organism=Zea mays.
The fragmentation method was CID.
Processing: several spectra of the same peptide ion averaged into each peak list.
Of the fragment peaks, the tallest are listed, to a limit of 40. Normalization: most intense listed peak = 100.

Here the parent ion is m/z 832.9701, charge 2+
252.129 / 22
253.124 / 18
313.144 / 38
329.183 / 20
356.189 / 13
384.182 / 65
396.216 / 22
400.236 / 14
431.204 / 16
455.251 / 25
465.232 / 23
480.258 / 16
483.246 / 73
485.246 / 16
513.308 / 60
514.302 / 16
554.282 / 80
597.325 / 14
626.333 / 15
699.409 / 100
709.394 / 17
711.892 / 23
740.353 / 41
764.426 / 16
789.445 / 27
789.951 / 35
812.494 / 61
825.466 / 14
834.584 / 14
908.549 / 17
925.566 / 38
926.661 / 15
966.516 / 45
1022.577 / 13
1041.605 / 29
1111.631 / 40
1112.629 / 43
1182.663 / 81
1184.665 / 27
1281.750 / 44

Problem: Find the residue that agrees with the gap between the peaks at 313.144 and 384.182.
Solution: They sit 71.038 apart, and that matches alanine (A) (residue mass 71.037).

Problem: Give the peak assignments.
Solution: y3 +GPR = 329.183 | y4 +A = 400.236 | y5 +L = 513.308 | y7 +SV = 699.409 | y8 +L = 812.494 | y9 +L = 925.566 | y11 +AD = 1111.631 | y12 +A = 1182.663 | y13 +V = 1281.750 | y16^2 +PQA = 789.445 | b3 +SPQ = 313.144 | b4 +A = 384.182 | b5 +V = 483.246 | b6 +A = 554.282 | b8 +AD = 740.353 | b10 +LL = 966.516 | y9-17 = 908.549 | y10-18 = 1022.577 | b5-18 = 465.232 | a4 = 356.189 | a5 = 455.251 | int(PQAV) = 396.216 | y16^2 isotope = 789.951 | y11 isotope = 1112.629

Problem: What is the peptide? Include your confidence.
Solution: SPQAVAADLLSVLAGPR (confident)

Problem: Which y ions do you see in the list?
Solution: y3, y4, y5, y7, y8, y9, y11, y12, y13 and y16.